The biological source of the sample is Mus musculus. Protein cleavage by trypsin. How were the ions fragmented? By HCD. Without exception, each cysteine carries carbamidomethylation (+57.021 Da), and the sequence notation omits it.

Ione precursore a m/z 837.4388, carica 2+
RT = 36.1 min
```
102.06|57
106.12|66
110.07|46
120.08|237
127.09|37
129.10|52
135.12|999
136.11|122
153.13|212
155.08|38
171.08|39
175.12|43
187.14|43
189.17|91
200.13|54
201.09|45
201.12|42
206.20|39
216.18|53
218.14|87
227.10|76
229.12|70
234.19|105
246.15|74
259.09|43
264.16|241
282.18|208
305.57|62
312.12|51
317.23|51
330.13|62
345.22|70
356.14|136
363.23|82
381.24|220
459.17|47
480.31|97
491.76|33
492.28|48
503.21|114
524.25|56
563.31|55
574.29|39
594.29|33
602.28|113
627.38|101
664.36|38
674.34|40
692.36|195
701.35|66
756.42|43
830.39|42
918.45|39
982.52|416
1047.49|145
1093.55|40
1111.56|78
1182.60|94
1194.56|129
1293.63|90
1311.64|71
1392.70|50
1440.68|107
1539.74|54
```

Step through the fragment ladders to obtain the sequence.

The precursor m/z of 837.4388 at charge 2+ translates to a neutral mass of 1672.863 Da.

y series (read from the C-terminus; start 19.018, water plus a proton):
y1 153.13: +134.11 = K(+6.02)
y2 282.18: +129.05 = E
y3 381.24: +99.06 = V
y4 480.31: +99.07 = V
y5 627.38: +147.07 = F
y6 756.42: +129.04 = E
y8 982.52: +226.10 = a gap that fits E + P (order open)
y9 1111.56: +129.04 = E
y10 1182.60: +71.04 = A
y11 1311.64: +129.04 = E
y12 1440.68: +129.04 = E
y13 1539.74: +99.06 = V
Mass difference, last y ion to MH+: 134.13 = K(+6.02)

The b ions, taken from the N-terminus, build up from a proton (1.007):
b ion 234.19: +233.18 = residues left unassigned
b ion 363.23: +129.04 = E
b ion 492.28: +129.05 = E
b ion 563.31: +71.03 = A
b ion 692.36: +129.05 = E
b ion 918.45: +226.09 = a gap that fits E + P (order open)
b ion 1047.49: +129.04 = E
b ion 1194.56: +147.07 = F
b ion 1293.63: +99.07 = V
b ion 1392.70: +99.07 = V
Difference between MH+ less water and the last b ion: 263.16 = residues left unassigned

What the steps support is K(+6)VEEAE[226.09 Da]EFVVEK(+6); they leave the rest open.

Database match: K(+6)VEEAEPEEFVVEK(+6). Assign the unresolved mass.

226.09: PE, 226.095 by calculation
Its calculated mass is 1672.860 Da, and the precursor gives 1672.863.

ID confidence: 0.99
What each peak is: 102.06 imm(E) | 120.08 imm(F) | 135.12 y1-H2O | 136.11 y1-NH3 | 153.13 y1 | 201.09 internal EA | 201.12 internal VE-CO | 206.20 a2 | 216.18 b2-H2O | 227.10 internal EP | 229.12 internal VE | 234.19 b2 | 259.09 internal EE | 264.16 y2-H2O | 282.18 y2 | 312.12 internal EEA-H2O | 330.13 internal EEA | 345.22 b3-H2O | 356.14 internal EPE | 363.23 b3 | 381.24 y3 | 459.17 internal EEAE | 480.31 y4 | 491.76 y8++ | 492.28 b4 | 503.21 internal PEEF | 524.25 b9++ | 563.31 b5 | 602.28 internal PEEFV | 627.38 y5 | 664.36 a6 | 674.34 b6-H2O | 692.36 b6 | 701.35 internal PEEFVV | 756.42 y6 | 918.45 b8 | 982.52 y8 | 1047.49 b9 | 1093.55 y9-H2O | 1111.56 y9 | 1182.60 y10 | 1194.56 b10 | 1293.63 b11 | 1311.64 y11 | 1392.70 b12 | 1440.68 y12 | 1539.74 y13